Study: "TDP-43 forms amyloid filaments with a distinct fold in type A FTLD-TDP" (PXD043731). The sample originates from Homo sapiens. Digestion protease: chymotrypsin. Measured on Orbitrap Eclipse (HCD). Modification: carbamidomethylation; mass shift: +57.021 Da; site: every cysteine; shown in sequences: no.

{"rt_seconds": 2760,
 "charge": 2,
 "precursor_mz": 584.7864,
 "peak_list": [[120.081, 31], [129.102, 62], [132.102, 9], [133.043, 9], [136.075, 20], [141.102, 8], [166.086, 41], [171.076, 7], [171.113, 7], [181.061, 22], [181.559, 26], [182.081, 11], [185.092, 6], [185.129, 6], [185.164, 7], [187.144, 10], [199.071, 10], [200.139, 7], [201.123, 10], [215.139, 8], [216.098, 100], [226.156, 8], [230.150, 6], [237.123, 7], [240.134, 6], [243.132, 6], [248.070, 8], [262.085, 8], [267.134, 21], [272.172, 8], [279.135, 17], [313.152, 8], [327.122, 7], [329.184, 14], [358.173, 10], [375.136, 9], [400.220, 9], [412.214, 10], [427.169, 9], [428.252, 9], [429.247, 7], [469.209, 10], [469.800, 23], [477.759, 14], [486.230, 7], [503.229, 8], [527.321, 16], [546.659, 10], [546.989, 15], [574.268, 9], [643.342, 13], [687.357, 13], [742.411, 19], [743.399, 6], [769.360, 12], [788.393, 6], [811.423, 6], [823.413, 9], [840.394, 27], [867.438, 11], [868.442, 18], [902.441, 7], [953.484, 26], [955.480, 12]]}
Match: SQIAKDVCTF (99%)
PTMs: only the fixed ones | Elemental formula: C50H81N13O17S | Monoisotopic mass: 1167.5594 Da | Precursor error: -1.0 ppm | Explained intensity: 42% | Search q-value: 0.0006 | Protein: Cytochrome c1, heme protein, mitochondrial (CYC1, P08574) | Species: Homo sapiens
What each peak is: 166.086 [y1] | 267.134 [y2] | 427.169 [y3] | 769.360 [y6] | 840.394 [y7] | 953.484 [y8] | 216.098 [b2] | 329.184 [b3] | 400.220 [b4] | 643.342 [b6] | 742.411 [b7] | 902.441 [b8] | 199.071 [b2-NH3] | 375.136 [int DVC] | 428.252 [int IAKD] | 503.229 [int KDVC] | 120.081 [F immonium] | 133.043 [C(cam) immonium]